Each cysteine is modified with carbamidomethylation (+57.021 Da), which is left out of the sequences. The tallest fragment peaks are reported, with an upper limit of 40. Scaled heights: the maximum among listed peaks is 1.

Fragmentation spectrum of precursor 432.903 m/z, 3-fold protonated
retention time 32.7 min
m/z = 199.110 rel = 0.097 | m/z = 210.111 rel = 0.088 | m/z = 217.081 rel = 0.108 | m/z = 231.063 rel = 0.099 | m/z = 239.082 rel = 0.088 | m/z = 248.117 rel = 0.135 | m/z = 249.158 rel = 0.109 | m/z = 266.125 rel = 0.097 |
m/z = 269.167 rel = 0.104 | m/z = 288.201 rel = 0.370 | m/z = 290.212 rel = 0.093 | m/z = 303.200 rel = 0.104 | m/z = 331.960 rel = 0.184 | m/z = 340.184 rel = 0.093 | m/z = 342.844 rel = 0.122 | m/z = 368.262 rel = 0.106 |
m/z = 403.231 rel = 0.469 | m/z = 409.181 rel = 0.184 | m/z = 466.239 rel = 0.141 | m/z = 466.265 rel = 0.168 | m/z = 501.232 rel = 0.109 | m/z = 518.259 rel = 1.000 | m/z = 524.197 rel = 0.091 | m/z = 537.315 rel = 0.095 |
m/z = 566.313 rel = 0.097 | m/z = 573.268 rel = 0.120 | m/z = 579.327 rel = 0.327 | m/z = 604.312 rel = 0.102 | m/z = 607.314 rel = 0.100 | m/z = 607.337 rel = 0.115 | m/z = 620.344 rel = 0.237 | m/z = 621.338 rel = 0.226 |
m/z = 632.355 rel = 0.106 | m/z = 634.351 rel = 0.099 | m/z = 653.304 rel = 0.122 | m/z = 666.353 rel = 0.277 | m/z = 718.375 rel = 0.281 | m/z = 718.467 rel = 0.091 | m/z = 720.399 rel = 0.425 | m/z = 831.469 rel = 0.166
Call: TGAHVLSLDDLR
Probability correct: 0.99
Alternatives: none
PTMs: none; Monoisotopic mass: 1295.6834 Da; Intensity explained: 47%; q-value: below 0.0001; Protein match: Probable branched-chain-amino-acid aminotransferase (BruAb2_0299, Q579F2); Organism: Brucella abortus; Neutral mass: 1295.687 Da
Explained peaks:
  288.201 y(2)+
  403.231 y(3)+
  518.259 y(4)+
  718.375 y(6)+
  831.469 y(7)+
  466.239 b(5)+
  579.327 b(6)+
  666.353 b(7)+
  501.232 y(4)-NH3+
  231.063 DD internal
  266.125 GAH internal

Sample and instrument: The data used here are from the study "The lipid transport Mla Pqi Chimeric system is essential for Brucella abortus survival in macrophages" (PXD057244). This sample is of Brucella abortus origin. The protein sample was treated with trypsin for digestion. Instrument: timsTOF Pro.